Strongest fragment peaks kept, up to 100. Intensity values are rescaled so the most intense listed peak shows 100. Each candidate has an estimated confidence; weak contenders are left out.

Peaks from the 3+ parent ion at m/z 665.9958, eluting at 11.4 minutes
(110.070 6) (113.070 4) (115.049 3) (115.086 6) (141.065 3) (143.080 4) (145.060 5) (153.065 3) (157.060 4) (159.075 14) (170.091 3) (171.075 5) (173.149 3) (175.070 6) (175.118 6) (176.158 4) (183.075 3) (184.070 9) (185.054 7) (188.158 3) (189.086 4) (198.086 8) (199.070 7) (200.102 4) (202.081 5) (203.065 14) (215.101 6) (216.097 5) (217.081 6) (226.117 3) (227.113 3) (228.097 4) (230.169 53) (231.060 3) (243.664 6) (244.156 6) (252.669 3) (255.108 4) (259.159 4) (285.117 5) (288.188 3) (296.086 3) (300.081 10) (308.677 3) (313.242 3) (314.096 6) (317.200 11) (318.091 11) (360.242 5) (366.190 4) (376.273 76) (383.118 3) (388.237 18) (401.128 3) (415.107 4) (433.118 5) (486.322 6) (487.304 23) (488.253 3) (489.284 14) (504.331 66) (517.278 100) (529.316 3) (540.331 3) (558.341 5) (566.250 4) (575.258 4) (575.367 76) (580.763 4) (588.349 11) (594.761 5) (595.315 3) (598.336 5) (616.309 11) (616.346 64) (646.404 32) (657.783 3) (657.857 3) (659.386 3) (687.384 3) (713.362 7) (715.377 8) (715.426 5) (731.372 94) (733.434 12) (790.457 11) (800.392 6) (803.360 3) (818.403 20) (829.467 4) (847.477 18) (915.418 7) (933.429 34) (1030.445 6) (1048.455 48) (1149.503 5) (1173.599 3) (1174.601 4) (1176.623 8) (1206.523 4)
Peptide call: (+229.16)-SAEVDSDDTGGSAAQK(+229.16)
P(correct): 0.99
Molecular formula: C75[13C]8H136N20[15N]2O34
Monoisotopic mass: 1994.9798 Da
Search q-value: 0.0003
Measured neutral mass: 1994.966 Da
Residues whose order the peaks leave open: none
Ions assigned:
115.049 int(GG)
115.086 int(AA-CO)
141.065 int(TG-H2O)
143.080 int(AA)
145.060 int(GS)
159.075 int(TG)
175.070 int(DS-CO)
184.070 int(GGS-H2O)
185.054 int(DS-H2O)
189.086 int(DT-CO)
198.086 int(TGG-H2O)
199.070 int(DT-H2O)
200.102 int(AQ)
202.081 int(GGS)
203.065 int(DS)
215.101 int(VD)
216.097 int(TGG)
217.081 int(DT)
230.169 tag ion
231.060 int(DD)
244.156 y2-NH3++
252.669 y2++
288.188 y3++
300.081 int(DSD-H2O)
317.200 b1
318.091 int(DSD)
360.242 a2
376.273 y1
388.237 b2
433.118 int(DSDD)
486.322 y2-H2O
487.304 y2-NH3
489.284 a3
504.331 y2
517.278 b3
558.341 y3-NH3
575.367 y3
588.349 a4
598.336 b4-H2O
616.346 b4
646.404 y4
713.362 b5-H2O
715.426 y5-H2O
731.372 b5
733.434 y5
790.457 y6
800.392 b6-H2O
818.403 b6
829.467 y7-H2O
847.477 y7
915.418 b7-H2O
933.429 b7
1030.445 b8-H2O
1048.455 b8
1149.503 b9
1206.523 b10

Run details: Digest: trypsin. The fragmentation method was HCD.